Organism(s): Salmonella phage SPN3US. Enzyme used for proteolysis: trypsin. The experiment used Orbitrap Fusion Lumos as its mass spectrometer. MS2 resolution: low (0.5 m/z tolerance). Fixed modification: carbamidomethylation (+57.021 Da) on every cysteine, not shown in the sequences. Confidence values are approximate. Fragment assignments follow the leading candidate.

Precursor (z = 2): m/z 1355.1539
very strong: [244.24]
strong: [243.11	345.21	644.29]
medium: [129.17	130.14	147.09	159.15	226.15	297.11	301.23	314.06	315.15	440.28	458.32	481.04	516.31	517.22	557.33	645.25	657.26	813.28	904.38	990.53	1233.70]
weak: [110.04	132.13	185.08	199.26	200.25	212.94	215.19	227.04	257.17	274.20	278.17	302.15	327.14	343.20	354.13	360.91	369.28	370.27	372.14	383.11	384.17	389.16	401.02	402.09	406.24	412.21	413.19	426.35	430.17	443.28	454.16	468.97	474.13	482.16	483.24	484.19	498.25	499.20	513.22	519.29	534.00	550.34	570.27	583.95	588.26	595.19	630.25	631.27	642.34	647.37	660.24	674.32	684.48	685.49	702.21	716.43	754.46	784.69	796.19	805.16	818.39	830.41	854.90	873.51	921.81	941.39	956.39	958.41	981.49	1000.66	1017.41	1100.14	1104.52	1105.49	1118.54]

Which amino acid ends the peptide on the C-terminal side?
Lysine, K.

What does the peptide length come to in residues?
The peptide has 23 residues.

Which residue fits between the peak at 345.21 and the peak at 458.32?
For a gap of 113.11, the match is leucine or isoleucine (L/I), with residue mass 113.08.

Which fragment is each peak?
147.09 -> y1, 244.24 -> y2, 345.21 -> y3, 458.32 -> y4, 557.33 -> y5, 818.39 -> y7, 990.53 -> y9, 1233.70 -> y11, 243.11 -> b2, 314.06 -> b3, 516.31 -> b5, 702.21 -> b6, 830.41 -> b7, 958.41 -> b8, 129.17 -> y1-H2O, 327.14 -> y3-H2O, 440.28 -> y4-H2O, 297.11 -> b3-NH3, 383.11 -> b4-H2O, 384.17 -> b4-NH3, 498.25 -> b5-H2O, 499.20 -> b5-NH3, 813.28 -> b7-NH3, 941.39 -> b8-NH3, 1104.52 -> b9-NH3, 215.19 -> a2, 674.32 -> a6, 226.15 -> y2-H2O or b2-NH3, 159.15 -> imm. W, 517.22 -> b5 13C

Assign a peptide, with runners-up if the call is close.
{"NQASDWQQYNIKQDGDNFVLTPK": "99%"}

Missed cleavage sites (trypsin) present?
1 skipped, after K12.

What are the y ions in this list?
y1, y2, y3, y4, y5, y7, y9 and y11.

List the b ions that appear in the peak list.
b2, b3, b5, b6, b7 and b8.

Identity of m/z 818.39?
m/z 818.39 corresponds to y7, i.e. the last 7 residues (NFVLTPK), charge 1+.